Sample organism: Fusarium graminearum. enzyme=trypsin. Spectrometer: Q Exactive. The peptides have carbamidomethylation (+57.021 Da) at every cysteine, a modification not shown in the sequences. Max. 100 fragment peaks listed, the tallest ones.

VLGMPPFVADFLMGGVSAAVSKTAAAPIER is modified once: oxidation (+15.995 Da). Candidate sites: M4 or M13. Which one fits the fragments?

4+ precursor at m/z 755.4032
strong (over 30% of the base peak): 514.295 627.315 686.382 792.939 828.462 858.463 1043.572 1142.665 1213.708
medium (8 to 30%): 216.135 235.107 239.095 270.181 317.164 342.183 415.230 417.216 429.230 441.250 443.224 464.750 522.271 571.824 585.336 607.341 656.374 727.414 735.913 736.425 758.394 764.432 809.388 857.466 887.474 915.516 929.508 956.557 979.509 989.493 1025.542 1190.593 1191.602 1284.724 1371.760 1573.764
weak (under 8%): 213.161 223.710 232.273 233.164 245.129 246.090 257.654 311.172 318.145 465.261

Putting the modification on M4 matches b4 at 417.216, b7 at 758.394 and y18^2 at 858.463; putting it on M13 does not. The modified residue is M4: VLGM[Oxidation]PPFVADFLMGGVSAAVSKTAAAPIER.

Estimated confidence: 99%
Peak labels: 213.161 b2, 216.135 internal SK, 245.129 internal PF, 246.090 internal MGG, 257.654 y4^2, 270.181 b3, 311.172 internal AAAP, 342.183 internal PPF, 417.216 b4, 441.250 internal PPFV, 514.295 y4, 571.824 y11^2, 585.336 y5, 607.341 y12^2, 627.315 internal PPFVAD, 656.374 y6, 686.382 y14^2, 727.414 y7, 735.913 y15^2, 758.394 b7, 764.432 y16^2, 792.939 y17^2, 828.462 y8, 857.466 b8, 858.463 y18^2, 956.557 y9, 1043.572 y10, 1142.665 y11, 1190.593 b11, 1191.602 b11 13C, 1213.708 y12, 1284.724 y13, 1371.760 y14